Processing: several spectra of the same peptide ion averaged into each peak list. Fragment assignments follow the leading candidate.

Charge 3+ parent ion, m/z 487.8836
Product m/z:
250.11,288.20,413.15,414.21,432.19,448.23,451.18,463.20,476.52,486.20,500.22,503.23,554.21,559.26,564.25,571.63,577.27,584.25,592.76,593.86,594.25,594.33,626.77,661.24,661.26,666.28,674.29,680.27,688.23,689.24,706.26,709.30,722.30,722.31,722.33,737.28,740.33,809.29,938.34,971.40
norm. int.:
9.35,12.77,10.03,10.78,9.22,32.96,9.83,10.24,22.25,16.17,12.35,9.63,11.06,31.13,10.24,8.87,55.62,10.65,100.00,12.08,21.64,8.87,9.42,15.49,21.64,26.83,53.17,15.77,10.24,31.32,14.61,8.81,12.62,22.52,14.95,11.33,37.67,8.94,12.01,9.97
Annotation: [(288.20, "y2 +LR"), (448.23, "y3 +C[+57.0215]"), (577.27, "y4 +E"), (740.33, "y5 +Y"), (971.40, "y7 +AC[+57.0215]"), (486.20, "y7^2+"), (564.25, "y8^2+ +R"), (592.76, "y9^2+ +G"), (674.29, "y10^2+ +Y"), (722.30, "b6"), (559.26, "y4-H2O"), (722.33, "y5-H2O"), (584.25, "y9-NH3^2+"), (250.11, "a2")]
Candidate: NYGRAC[+57.0215]YEC[+57.0215]LR (near certain)
Modified residues: carbamidomethylation on C6 and carbamidomethylation on C9 | Theoretical neutral mass: 1460.6289 Da | Source protein: Ribulose bisphosphate carboxylase large chain (rbcL, P00874) | Protein positions: 184-194 | Taxon: Zea mays | Residues the ladder does not order: A5-C6, L10-R11

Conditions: Derived from Zea mays. Fragmentation mode: CID.